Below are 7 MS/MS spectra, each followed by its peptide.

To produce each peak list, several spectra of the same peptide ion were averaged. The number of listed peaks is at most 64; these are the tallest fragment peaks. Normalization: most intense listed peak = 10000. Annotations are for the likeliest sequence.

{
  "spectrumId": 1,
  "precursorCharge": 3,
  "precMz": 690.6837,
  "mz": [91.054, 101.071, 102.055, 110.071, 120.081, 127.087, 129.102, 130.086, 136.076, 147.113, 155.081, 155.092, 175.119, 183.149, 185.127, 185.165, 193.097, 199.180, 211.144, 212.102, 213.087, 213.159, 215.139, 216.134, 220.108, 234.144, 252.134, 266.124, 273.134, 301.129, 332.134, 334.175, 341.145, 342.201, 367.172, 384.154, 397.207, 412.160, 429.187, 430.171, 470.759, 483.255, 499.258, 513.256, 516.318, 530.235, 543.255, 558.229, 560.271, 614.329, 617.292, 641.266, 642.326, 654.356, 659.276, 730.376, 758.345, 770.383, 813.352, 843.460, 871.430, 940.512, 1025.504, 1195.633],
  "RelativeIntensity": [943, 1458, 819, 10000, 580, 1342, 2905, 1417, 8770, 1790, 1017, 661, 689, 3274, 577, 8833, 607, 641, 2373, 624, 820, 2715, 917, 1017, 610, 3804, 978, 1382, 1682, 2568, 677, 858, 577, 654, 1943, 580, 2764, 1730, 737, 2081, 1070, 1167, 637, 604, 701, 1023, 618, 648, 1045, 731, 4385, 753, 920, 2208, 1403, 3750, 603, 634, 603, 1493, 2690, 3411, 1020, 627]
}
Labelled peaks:
| m/z | ion |
|---|---|
| 147.113 | y1 +K |
| 234.144 | y2 +S |
| 397.207 | y3 +Y |
| 560.271 | y4 +Y |
| 617.292 | y5 +G |
| 730.376 | y6 +I |
| 843.460 | y7 +L |
| 940.512 | y8 +P |
| 470.759 | y8^2 |
| 213.159 | b2 +LV |
| 342.201 | b3 +E |
| 642.326 | b5 +YH |
| 770.383 | b6 +Q |
| 129.102 | y1-18 |
| 130.086 | y1-17 |
| 216.134 | y2-18 |
| 185.165 | a2 |
| 614.329 | a5 |
| 183.149 | PL-28 internal |
| 211.144 | PL internal |
| 266.124 | HQ internal |
| 273.134 | YH-28 internal |
| 301.129 | YH internal |
| 334.175 | IGY internal |
| 384.154 | GYY internal |
| 412.160 | EYH-18 internal |
| 429.187 | YHQ internal |
| 430.171 | EYH internal |
| 558.229 | EYHQ internal |
| 101.071 | immonium Q |
| 102.055 | immonium E |
| 110.071 | immonium H |
| 136.076 | immonium Y |
Top hit: LVEYHQMT[Carbamidomethyl]APLIGYYSK, almost certain, 99%

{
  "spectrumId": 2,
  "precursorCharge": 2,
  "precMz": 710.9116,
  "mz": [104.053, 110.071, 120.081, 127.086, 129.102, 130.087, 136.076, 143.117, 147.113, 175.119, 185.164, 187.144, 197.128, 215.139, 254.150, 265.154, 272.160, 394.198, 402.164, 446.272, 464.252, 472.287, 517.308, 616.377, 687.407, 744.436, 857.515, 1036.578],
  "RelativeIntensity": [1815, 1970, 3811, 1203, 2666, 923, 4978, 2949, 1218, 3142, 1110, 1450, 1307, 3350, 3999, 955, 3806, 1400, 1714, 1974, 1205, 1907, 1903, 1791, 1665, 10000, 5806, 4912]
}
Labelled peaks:
| m/z | ion |
|---|---|
| 175.119 | y1 +R |
| 446.272 | y4 +ATV |
| 517.308 | y5 +A |
| 616.377 | y6 +V |
| 687.407 | y7 +A |
| 744.436 | y8 +G |
| 857.515 | y9 +L |
| 1036.578 | y10 +Y[Oxidation] |
| 272.160 | b3 +AVT |
| 254.150 | b3-18 |
| 143.117 | a2 |
| 187.144 | TL-28 internal |
| 197.128 | TL-18 internal |
| 215.139 | TL internal |
| 394.198 | TLY[Oxidation] internal |
| 136.076 | immonium Y |
Top hit: AVTLY[Oxidation]LGAVAATVR, almost certain, 99%

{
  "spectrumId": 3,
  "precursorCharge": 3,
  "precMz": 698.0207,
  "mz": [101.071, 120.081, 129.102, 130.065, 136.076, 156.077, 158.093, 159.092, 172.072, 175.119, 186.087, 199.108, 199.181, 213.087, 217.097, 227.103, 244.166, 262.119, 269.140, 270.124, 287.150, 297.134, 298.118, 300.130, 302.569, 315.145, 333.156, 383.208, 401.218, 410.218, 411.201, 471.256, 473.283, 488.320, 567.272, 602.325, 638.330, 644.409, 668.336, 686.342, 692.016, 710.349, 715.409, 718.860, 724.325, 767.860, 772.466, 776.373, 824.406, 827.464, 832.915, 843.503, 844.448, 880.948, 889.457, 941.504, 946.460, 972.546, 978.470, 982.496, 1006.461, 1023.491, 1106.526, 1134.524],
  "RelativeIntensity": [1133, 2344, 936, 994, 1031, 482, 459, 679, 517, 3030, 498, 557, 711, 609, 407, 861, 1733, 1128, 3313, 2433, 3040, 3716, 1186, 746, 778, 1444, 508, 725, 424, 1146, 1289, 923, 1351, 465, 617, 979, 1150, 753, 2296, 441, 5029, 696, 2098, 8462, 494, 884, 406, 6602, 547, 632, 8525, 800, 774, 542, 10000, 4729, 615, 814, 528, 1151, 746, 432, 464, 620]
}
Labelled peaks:
| m/z | ion |
|---|---|
| 175.119 | y1 +R |
| 473.283 | y4 +NAI |
| 602.325 | y5 +E |
| 715.409 | y6 +L |
| 844.448 | y7 +E |
| 941.504 | y8 +P |
| 471.256 | y8^2 |
| 776.373 | y13^2 |
| 832.915 | y14^2 +I |
| 889.457 | y15^2 +I |
| 982.496 | y16^2 +W |
| 315.145 | b2 +QW |
| 1023.491 | b8 |
| 158.093 | y1-17 |
| 767.860 | y13-17^2 |
| 824.406 | y14-17^2 |
| 880.948 | y15-17^2 |
| 297.134 | b2-18 |
| 298.118 | b2-17 |
| 410.218 | b3-18 |
| 411.201 | b3-17 |
| 1006.461 | b8-17 |
| 1134.524 | b9-17 |
| 101.071 | a1 |
| 287.150 | a2 |
| 692.016 | prec-18^3 |
| 186.087 | NA internal |
| 199.108 | TP internal |
| 227.103 | PE internal |
| 120.081 | immonium F |
| 159.092 | immonium W |
Top hit: QWIIDTPFQPELENAIR and a sodium ion in place of a proton (+21.982 Da), position not fixed by the fragments, almost certain, 99%

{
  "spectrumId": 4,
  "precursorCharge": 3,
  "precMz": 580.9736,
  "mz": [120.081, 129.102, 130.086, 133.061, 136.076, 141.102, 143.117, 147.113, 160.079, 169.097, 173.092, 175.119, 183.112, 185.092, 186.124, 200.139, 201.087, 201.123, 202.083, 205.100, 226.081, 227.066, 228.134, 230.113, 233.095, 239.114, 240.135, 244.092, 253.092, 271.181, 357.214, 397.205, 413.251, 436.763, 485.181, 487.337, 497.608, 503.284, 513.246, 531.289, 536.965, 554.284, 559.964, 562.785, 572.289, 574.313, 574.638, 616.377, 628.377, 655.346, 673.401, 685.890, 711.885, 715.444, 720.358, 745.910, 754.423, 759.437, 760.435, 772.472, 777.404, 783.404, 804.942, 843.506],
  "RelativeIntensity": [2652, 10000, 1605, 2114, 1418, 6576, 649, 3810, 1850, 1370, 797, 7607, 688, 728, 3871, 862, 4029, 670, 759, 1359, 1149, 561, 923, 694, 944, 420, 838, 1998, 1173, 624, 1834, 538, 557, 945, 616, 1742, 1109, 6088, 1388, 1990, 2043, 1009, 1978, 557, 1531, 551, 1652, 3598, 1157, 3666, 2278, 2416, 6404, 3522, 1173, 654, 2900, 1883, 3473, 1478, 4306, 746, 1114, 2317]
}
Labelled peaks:
| m/z | ion |
|---|---|
| 175.119 | y1 +R |
| 487.337 | y4 +AIK |
| 616.377 | y5 +E |
| 715.444 | y6 +V |
| 843.506 | y7 +Q |
| 233.095 | b2 +MT |
| 485.181 | b4 +HD |
| 200.139 | y3-17^2 |
| 413.251 | y7-18^2 |
| 745.910 | y12-18^2 |
| 205.100 | a2 |
Top hit: MTHDNK[Carboxymethyl]LQVEAIKR, almost certain, 99%

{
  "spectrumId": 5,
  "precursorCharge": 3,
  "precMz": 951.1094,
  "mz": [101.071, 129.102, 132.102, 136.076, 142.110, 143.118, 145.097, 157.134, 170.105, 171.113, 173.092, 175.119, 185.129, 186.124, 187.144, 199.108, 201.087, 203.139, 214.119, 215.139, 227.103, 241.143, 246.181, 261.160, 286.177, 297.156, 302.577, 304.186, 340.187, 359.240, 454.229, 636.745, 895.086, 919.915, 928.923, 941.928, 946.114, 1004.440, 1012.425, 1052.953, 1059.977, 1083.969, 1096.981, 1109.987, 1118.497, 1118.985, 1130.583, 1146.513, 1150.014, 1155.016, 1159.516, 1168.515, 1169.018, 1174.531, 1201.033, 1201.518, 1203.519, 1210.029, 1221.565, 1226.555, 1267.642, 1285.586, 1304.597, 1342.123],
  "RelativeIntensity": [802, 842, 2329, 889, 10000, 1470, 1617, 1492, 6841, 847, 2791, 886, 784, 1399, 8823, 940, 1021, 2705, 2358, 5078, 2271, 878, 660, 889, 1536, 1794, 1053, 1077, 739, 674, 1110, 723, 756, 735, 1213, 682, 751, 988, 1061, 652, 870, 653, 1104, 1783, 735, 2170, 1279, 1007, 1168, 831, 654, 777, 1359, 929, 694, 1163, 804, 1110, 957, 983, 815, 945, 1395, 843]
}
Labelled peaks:
| m/z | ion |
|---|---|
| 175.119 | y1 +R |
| 359.240 | y3 +IA |
| 1130.583 | y10 |
| 1267.642 | y11 +H |
| 1150.014 | y19^2 |
| 227.103 | b2 +PE |
| 340.187 | b3 +L |
| 454.229 | b4 +N |
| 1059.977 | y18-17^2 |
| 1304.597 | y22-17^2 |
| 199.108 | a2 |
| 101.071 | immonium Q |
| 136.076 | immonium Y |
Top hit: PELNVYQC[Carbamidomethyl]GTYQMHSLQEAQDIAR, highly likely, 90%

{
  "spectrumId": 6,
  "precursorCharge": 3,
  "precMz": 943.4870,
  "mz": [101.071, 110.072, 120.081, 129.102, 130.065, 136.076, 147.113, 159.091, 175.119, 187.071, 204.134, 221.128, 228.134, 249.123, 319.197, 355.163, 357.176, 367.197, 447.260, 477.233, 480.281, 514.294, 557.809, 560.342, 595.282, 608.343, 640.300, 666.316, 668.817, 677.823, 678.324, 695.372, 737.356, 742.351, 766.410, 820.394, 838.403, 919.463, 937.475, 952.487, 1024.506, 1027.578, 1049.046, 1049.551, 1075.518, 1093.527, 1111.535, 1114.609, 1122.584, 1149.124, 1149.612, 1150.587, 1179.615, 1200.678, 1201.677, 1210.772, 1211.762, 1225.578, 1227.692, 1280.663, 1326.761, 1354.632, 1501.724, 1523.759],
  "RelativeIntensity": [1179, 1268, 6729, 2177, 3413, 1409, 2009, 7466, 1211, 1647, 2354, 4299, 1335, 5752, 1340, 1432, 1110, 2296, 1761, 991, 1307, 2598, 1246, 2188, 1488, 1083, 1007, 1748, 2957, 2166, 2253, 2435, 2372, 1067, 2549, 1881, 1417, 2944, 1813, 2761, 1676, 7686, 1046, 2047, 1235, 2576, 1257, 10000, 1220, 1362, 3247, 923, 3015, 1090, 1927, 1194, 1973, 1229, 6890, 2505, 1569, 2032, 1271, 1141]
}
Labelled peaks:
| m/z | ion |
|---|---|
| 147.113 | y1 +K |
| 319.197 | y3 +TA |
| 447.260 | y4 +Q |
| 560.342 | y5 +L |
| 1027.578 | y9 |
| 514.294 | y9^2 |
| 1114.609 | y10 +S |
| 557.809 | y10^2 |
| 1227.692 | y11 +I |
| 1326.761 | y12 +V |
| 595.282 | b6 |
| 666.316 | b7 +A |
| 737.356 | b8 +A |
| 838.403 | b9 +T |
| 937.475 | b10 +V |
| 1024.506 | b11 +S |
| 1111.535 | b12 +S |
| 1354.632 | b14 +WG |
| 677.823 | b14^2 |
| 129.102 | y1-18 |
| 820.394 | b9-18 |
| 919.463 | b10-18 |
| 1093.527 | b12-18 |
| 640.300 | b13-18^2 |
| 668.817 | b14-18^2 |
| 355.163 | PEQ internal |
| 101.071 | immonium Q |
| 110.072 | immonium H |
| 120.081 | immonium F |
| 159.091 | immonium W |
| 678.324 | b14^2 isotope |
Top hit: DVTAHAAATVSSWGF[Deamidated]VISPEQILQTAK, almost certain, 99%

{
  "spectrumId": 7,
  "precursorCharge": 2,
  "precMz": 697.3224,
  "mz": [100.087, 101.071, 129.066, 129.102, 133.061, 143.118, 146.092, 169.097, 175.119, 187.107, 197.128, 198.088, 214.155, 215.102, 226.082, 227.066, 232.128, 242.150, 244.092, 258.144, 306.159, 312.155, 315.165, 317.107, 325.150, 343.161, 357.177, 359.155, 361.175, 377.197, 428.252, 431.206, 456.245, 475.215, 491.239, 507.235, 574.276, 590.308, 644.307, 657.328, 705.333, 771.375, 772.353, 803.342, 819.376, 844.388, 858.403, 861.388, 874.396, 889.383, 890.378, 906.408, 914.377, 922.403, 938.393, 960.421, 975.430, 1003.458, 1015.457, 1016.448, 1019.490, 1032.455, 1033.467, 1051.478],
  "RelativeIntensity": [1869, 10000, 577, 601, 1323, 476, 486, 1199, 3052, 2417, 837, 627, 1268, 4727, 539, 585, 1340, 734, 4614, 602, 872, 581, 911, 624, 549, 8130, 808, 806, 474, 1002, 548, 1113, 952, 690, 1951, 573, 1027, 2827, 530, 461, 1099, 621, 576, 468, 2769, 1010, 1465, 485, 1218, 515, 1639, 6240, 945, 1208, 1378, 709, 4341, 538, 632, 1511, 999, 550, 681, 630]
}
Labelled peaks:
| m/z | ion |
|---|---|
| 175.119 | y1 +R |
| 306.159 | y2 +M |
| 377.197 | y3 +A |
| 491.239 | y4 +N |
| 938.393 | y8 |
| 1051.478 | y9 +L |
| 215.102 | b2 +VD |
| 343.161 | b3 +Q |
| 456.245 | b4 +L |
| 772.353 | b7 +SND |
| 1033.467 | y9-18 |
| 325.150 | b3-18 |
| 187.107 | a2 |
| 315.165 | a3 |
| 428.252 | a4 |
| 317.107 | SND internal |
| 357.177 | DQL internal |
| 101.071 | immonium Q |
Top hit: VDQLSNDV[Dioxidation]NAMR, almost certain, 99%

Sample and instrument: In terms of species, the sample is from Escherichia coli. Fragmentation technique: HCD.